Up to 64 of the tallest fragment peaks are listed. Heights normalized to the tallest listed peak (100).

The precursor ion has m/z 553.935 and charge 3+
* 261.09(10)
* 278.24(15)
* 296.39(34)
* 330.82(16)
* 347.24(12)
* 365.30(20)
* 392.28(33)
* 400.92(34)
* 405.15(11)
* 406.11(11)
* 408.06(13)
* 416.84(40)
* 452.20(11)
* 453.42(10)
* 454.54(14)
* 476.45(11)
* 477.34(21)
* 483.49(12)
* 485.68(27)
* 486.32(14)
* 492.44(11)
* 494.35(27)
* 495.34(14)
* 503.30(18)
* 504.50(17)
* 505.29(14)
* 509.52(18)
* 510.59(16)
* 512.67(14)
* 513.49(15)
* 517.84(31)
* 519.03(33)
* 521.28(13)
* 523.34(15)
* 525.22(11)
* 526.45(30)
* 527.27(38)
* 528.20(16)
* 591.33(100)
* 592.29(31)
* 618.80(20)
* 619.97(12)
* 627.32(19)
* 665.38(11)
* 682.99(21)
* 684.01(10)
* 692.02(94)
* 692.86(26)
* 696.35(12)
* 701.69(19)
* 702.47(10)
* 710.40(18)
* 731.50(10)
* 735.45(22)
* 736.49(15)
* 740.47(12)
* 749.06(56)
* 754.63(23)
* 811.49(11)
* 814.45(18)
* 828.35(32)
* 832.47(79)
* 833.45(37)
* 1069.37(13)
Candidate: YNEQH(+57.02)VPGSPFTAR [55%]; alternatively YNE(+57.02)QHVPGSPFTAR [15%]
Matched peaks for the leading candidate: {"y3": 347.24, "y4": 494.35, "y5": 591.33, "y5^2": 296.39, "y7": 735.45, "y8": 832.47, "y8^2": 416.84, "y11^2": 627.32, "y12^2": 692.02, "y13^2": 749.06, "b2": 278.24, "b5^2": 365.30, "b6": 828.35, "b2-NH3": 261.09, "b9-H2O^2": 526.45, "y5 13C": 592.29, "y8 13C": 833.45}

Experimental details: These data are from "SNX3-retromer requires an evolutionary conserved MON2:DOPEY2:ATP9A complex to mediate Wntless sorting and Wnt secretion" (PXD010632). Material from Homo sapiens was analysed. Recorded for this sample: strain: RPE-1; material: cell lysate; extract: GFP nanotrap immunoprecipitation; silac channels: GFP (light), GFP-SNX3 (medium), GFP-SNX12 (heavy). The proteins were cleaved with trypsin. How were the spectra acquired? On LTQ Orbitrap Velos, using CID. Low-resolution MS/MS; allow 0.5 m/z on fragment masses.